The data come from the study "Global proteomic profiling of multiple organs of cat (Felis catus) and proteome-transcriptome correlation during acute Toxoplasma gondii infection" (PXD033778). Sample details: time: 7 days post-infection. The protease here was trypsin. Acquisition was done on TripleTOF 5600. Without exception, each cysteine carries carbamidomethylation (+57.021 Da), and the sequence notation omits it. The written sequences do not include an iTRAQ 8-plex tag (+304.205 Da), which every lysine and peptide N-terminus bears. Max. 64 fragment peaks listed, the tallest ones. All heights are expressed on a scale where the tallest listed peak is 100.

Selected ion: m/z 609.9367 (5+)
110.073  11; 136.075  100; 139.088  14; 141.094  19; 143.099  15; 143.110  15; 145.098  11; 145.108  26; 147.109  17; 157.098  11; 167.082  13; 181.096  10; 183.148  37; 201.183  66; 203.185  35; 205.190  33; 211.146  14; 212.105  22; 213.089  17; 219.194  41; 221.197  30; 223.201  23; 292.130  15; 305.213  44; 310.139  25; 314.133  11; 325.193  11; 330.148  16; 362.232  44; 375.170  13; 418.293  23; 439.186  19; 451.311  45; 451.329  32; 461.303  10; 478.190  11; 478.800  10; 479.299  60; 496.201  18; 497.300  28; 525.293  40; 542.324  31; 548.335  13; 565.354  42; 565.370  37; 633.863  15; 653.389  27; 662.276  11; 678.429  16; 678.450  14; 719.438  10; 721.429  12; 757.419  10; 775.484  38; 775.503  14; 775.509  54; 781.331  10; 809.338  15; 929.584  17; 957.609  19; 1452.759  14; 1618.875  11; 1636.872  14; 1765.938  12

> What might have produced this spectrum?
GYKPPDEGPSEYQTIPLNK
Reliability: high, 99%
Next best: n/a

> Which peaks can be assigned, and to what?
136.075 imm Y | 305.213 tag ion | 310.139 int(PPD) | 314.133 int(PSE) | 362.232 b1 | 451.311 y1 | 479.299 b3 2+ | 496.201 int(PPDEG) | 497.300 a2 | 525.293 b2 | 548.335 y2-NH3 | 565.354 y2 | 633.863 b6 2+ | 678.450 y3 | 775.503 y4 | 929.584 a3 | 957.609 b3 | 1452.759 b8 | 1618.875 b10-H2O | 1636.872 b10 | 1765.938 b11

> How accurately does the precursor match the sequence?
Computed m/z 609.9390, giving -3.8 ppm error.

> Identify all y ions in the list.
y1, y2, y3 and y4.